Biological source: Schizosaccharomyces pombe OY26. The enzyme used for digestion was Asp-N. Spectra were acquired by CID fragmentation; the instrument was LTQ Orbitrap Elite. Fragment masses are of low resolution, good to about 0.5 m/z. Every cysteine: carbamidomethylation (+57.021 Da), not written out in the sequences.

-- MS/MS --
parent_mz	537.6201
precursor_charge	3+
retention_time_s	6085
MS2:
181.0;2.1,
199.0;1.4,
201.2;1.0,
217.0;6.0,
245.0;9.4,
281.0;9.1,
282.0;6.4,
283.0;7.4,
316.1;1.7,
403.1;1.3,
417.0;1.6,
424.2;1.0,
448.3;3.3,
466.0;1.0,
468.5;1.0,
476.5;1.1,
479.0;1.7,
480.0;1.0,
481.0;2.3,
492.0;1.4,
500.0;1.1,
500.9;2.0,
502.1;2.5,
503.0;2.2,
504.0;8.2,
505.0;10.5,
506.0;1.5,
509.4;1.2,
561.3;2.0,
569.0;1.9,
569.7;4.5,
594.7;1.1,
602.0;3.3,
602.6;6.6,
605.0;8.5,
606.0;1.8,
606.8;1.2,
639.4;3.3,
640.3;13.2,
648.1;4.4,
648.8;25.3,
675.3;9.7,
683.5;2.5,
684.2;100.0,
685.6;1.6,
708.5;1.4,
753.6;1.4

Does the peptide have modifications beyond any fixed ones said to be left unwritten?
Modifications to report: none.

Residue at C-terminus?
L/I (leucine or isoleucine).

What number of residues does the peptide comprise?
Its length is 15 residues.

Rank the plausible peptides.
DEASAMAVKFLSKTL, probability 99%

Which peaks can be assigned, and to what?
217.0 a2 | 245.0 b2 | 281.0 y5^2 | 448.3 y4 | 504.0 y9^2 | 561.3 y5 | 605.0 y11^2 or b6 | 639.4 y12-H2O^2 | 648.8 y12^2 | 675.3 y13-H2O^2 or y13-NH3^2 | 684.2 y13^2

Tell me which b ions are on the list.
b2.

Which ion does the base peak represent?
m/z 684.2 corresponds to y13^2, i.e. the last 13 residues (ASAMAVKFLSKTL), charge 2+.

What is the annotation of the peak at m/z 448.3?
It is y4 at m/z 448.3: the last 4 residues (SKTL), charge 1+.